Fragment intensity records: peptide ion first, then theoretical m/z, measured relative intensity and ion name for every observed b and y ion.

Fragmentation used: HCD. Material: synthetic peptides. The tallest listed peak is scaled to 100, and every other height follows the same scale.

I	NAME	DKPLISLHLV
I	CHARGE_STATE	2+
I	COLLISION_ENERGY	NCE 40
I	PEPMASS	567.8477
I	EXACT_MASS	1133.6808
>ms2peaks
1) <368.229, 100> (y3)
2) <891.566, 40> (y8)
3) <681.429, 39> (y6)
4) <244.129, 32> (b2)
5) <568.345, 32> (y5)
6) <231.170, 25> (y2)
7) <446.287, 21> (y8^2)
8) <794.513, 19> (y7)
9) <481.313, 13> (y4)
10) <767.466, 10> (b7)
11) <452.766, 6> (b8^2)
12) <118.086, 5> (y1)
13) <567.350, 5> (b5)
14) <341.182, 4> (b3)
15) <654.382, 4> (b6)
16) <904.525, 4> (b8)
17) <454.266, 1> (b4)
18) <510.334, 1> (y9^2)
$$$$

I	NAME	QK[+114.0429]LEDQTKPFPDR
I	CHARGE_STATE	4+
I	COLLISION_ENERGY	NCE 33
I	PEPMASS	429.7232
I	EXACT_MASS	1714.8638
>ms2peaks
1) <631.320, 100> (y5)
2) <387.199, 45> (y3)
3) <175.119, 25> (y1)
4) <534.267, 10> (y4)
5) <552.278, 10> (y9^2)
6) <316.164, 9> (y5^2)
7) <290.146, 7> (y2)
8) <194.103, 6> (y3^2)
9) <759.415, 6> (y6)
10) <380.211, 4> (y6^2)
11) <616.799, 4> (y10^2)
12) <673.341, 4> (y11^2)
13) <860.462, 4> (y7)
14) <484.288, 3> (b3)
15) <371.204, 2> (b2)
16) <430.735, 2> (y7^2)
17) <543.283, 2> (b8^2)
18) <728.357, 2> (b5)
$$$$

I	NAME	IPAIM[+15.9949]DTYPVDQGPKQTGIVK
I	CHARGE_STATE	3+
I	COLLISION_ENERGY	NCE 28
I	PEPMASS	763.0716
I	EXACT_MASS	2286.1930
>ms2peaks
1) <683.888, 100> (y13^2)
2) <282.181, 72> (b3)
3) <946.975, 69> (y17^2)
4) <528.314, 56> (y10^2)
5) <873.457, 47> (y16^2)
6) <147.113, 44> (y1)
7) <246.181, 42> (y2)
8) <1366.769, 39> (y13)
9) <765.420, 36> (y14^2)
10) <921.439, 36> (b8)
11) <211.144, 31> (b2)
12) <815.944, 31> (y15^2)
13) <1039.035, 31> (y19^2)
14) <927.562, 22> (y9)
15) <1003.517, 22> (y18^2)
16) <1170.648, 19> (y11)
17) <395.265, 17> (b4)
18) <464.285, 17> (y9^2)
19) <870.541, 17> (y8)
20) <585.828, 14> (y11^2)
21) <758.375, 14> (b7)
22) <964.975, 14> (b18^2)
23) <1055.621, 14> (y10)
24) <1232.587, 14> (b11)
25) <435.774, 11> (y8^2)
26) <542.301, 11> (b5)
27) <1087.562, 11> (y20^2)
28) <416.287, 8> (y4)
29) <517.334, 8> (y5)
30) <657.328, 8> (b6)
31) <645.393, 6> (y6)
32) <1117.560, 6> (b10)
33) <1360.645, 6> (b12)
34) <885.940, 3> (b16^2)
35) <1417.667, 3> (b13)
$$$$

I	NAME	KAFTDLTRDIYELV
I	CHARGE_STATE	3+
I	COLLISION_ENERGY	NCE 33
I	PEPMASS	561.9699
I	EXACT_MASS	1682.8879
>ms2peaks
1) <727.370, 100> (b12^2)
2) <118.086, 41> (y1)
3) <662.848, 34> (b11^2)
4) <581.317, 30> (b10^2)
5) <524.775, 21> (b9^2)
6) <231.170, 20> (y2)
7) <783.912, 15> (b13^2)
8) <561.314, 6> (y9^2)
9) <200.139, 4> (b2)
10) <563.282, 4> (b5)
11) <347.208, 3> (b3)
12) <1161.626, 2> (b10)
13) <1453.732, 2> (b12)
14) <448.255, 1> (b4)
15) <676.366, 1> (b6)
$$$$

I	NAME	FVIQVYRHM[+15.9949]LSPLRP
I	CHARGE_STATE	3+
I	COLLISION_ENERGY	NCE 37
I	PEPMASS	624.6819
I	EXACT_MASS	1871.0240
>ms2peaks
1) <247.144, 100> (b2)
2) <756.909, 82> (y12^2)
3) <813.451, 77> (y13^2)
4) <692.880, 54> (y11^2)
5) <643.345, 41> (y10^2)
6) <482.309, 31> (y4)
7) <569.341, 23> (y5)
8) <682.425, 23> (y6)
9) <116.071, 21> (y1)
10) <561.814, 10> (y9^2)
11) <862.985, 10> (y14^2)
12) <272.172, 8> (y2)
13) <360.228, 8> (b3)
14) <652.353, 8> (b10^2)
15) <966.519, 8> (y8)
16) <483.763, 5> (y8^2)
17) <829.460, 5> (y7)
$$$$